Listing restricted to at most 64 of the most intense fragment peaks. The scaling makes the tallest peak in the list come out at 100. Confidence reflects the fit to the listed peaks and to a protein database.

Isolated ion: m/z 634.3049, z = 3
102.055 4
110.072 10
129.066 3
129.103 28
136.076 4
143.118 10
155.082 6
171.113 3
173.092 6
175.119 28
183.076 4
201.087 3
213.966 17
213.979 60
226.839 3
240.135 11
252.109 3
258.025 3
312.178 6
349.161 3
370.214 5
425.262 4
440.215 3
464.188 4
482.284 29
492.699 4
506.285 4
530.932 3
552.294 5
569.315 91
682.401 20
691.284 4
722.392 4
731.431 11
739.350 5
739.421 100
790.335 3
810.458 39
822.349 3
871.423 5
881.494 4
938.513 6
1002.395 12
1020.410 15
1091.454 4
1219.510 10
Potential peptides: {"EAEKSEDSSGAAGLSGLHR": "firm"}
Modifications: none | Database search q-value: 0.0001 | Protein match: Protein polybromo-1 (PBRM1, Q86U86) | Precursor neutral mass: 1899.893 Da | Residues the ladder does not order: E1-A2, E3-S9
Labelled peaks: {"a1": 102.055, "immonium H": 110.072, "internal-GA": 129.066, "internal-GL-28": 143.118, "internal-GL": 171.113, "a2": 173.092, "y1": 175.119, "b2-18": 183.076, "b2": 201.087, "y2": 312.178, "y7^2": 370.214, "y3": 425.262, "b4-18": 440.215, "y4": 482.284, "y5-17": 552.294, "y5": 569.315, "y6": 682.401, "y7-17": 722.392, "y7": 739.421, "y8": 810.458, "y9": 881.494, "y10": 938.513, "b10-18": 1002.395, "b10": 1020.410, "b11": 1091.454, "b13": 1219.510}

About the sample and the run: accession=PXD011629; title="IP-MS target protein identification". Proteolytic enzyme: trypsin. Precursor fragmentation: HCD.